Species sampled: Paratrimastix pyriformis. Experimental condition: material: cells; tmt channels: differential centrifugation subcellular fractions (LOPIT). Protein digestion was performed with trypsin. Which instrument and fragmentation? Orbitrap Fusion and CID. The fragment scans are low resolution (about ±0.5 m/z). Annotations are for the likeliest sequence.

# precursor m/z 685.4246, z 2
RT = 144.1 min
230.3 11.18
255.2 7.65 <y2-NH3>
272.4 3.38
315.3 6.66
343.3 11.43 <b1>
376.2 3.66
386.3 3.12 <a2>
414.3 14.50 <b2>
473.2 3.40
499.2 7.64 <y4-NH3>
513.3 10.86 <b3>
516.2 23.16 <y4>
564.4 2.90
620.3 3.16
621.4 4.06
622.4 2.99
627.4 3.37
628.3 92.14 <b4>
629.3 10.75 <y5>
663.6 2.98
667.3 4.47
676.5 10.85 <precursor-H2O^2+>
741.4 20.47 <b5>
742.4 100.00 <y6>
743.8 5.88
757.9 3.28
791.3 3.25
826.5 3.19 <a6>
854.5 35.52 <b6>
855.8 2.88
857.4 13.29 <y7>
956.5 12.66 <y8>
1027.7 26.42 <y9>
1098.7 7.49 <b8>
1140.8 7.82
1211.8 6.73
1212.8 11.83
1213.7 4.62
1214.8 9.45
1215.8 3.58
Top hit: [TMT6plex]-LAVN[Deamidated]LIPFPR
Confidence in the match: 0.99
Modifications: a TMT 6/10/11-plex tag on the N-terminus and deamidation on N4 | Theoretical neutral mass: 1368.8332 Da | Share of listed intensity explained: 79% | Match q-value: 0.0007 | Precursor neutral mass: 1368.835 Da | Order taken from the database: P7-F8, P9-R10